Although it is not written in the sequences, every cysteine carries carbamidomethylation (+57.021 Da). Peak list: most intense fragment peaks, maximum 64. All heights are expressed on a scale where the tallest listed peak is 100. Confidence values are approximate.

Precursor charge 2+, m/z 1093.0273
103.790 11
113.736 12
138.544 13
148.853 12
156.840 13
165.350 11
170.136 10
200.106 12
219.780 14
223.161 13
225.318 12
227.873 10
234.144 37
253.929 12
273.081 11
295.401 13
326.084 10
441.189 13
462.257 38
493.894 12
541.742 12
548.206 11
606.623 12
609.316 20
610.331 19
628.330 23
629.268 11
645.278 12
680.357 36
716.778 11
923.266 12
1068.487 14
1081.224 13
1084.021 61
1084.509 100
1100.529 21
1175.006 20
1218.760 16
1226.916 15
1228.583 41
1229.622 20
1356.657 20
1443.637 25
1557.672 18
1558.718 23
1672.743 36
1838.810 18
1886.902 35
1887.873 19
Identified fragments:
ion	m/z
y2 +SK	234.144
y4 +DI	462.257
y5 +F	609.316
y6 +A	680.357
y9 +YQE	1100.529
y11 +GA	1228.583
y12 +Q	1356.657
y15 +DNS	1672.743
y17 +TI	1886.902
b5	628.330
b16	1838.810
b5-H2O	610.331
b10-NH3	1068.487
b14-H2O	1558.718
parent-H2O++	1084.021
parent-NH3++	1084.509
Putative peptide: [+42.0106]-KQTIDNSQGAYQEAFDISK - high
Error: +3.0 ppm; Explained intensity: 55%; Cleavages seen: 11 of 18; Order not shown by the fragments: K1-Q2, T3-I4, N6-S7, G9-A10, Y11-E13, S18-K19

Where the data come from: Sample organism: Homo sapiens. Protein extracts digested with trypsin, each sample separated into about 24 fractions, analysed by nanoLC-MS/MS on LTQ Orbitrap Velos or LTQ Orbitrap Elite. Proteolysis was carried out with trypsin. Peptide fragmentation: HCD.